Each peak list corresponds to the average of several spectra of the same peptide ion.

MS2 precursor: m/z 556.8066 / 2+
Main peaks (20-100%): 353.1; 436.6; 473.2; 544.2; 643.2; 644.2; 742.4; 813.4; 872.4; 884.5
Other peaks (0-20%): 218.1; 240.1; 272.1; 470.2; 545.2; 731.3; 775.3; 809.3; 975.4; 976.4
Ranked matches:
#1 EVAAVVASNPR	99%
Modifications: none
Theoretical neutral mass: 1111.5986 Da
Explained intensity: 78%
Order not fixed by the main ion series: E1-V2, S8-R11
Identified fragments: 643.2 -> y6, 544.2 -> y5, 742.4 -> y7, 884.5 -> y9, 644.2 -> y6 isotope, 353.1 -> b4-H2O, 813.4 -> y8, 473.2 -> y4, 272.1 -> y2 or a3, 545.2 -> y5 isotope, 470.2 -> b5

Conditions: Sample organism: Zea mays. Peptides were fragmented with HCD. Fragments were measured at unit resolution, so match them within 0.5 m/z.